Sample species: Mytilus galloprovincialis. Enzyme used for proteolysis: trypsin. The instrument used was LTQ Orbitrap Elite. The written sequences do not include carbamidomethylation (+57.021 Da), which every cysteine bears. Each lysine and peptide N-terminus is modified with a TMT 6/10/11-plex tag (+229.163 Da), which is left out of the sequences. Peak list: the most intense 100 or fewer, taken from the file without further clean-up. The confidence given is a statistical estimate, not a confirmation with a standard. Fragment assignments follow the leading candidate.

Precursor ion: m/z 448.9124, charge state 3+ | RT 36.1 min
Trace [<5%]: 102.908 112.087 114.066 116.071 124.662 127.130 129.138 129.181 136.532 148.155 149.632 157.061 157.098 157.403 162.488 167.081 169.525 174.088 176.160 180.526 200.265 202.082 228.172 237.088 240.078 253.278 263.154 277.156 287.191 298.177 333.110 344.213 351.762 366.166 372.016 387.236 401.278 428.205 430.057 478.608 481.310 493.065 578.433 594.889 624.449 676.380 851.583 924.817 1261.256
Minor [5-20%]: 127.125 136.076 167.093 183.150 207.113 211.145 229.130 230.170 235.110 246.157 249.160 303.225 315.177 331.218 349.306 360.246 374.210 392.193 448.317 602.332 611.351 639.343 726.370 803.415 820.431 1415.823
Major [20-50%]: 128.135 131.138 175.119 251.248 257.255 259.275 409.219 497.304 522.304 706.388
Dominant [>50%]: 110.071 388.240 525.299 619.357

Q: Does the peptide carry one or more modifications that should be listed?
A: Nope.

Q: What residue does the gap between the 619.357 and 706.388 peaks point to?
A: Gap: 87.031 | Match: serine (S) | Residue mass: 87.032

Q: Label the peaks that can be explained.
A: y1 +R at 175.119, y2 +A at 246.157, y3 +Y at 409.219, y4 +L at 522.304, y5 +P at 619.357, y6 +S at 706.388, y7 +N at 820.431, b1 +T at 331.218, b2 +G at 388.240, b3 +H at 525.299, b3^2 at 263.154, b4 +N at 639.343, b5 +S at 726.370, y2-NH3 at 229.130, y3-NH3 at 392.193, y5-NH3 at 602.332, a1 at 303.225, a2 at 360.246, a3 at 497.304, a4 at 611.351, int NS-CO at 174.088, int PL-CO at 183.150, int NS at 202.082, int YA-CO at 207.113, int PL at 211.145, int YA at 235.110, int LY-CO at 249.160, int LY at 277.156, int SPL at 298.177, int PLY at 374.210, imm H at 110.071, imm R-NH3 at 112.087, imm Y at 136.076, intact tag at 230.170, reporter ion at 127.125, reporter ion at 127.130, reporter ion at 128.135, reporter ion at 129.138, reporter ion at 131.138

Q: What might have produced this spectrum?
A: TGHNSPLYAR 99%

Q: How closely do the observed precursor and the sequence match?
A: The theoretical m/z is 448.9122, which gives an error of +0.4 ppm.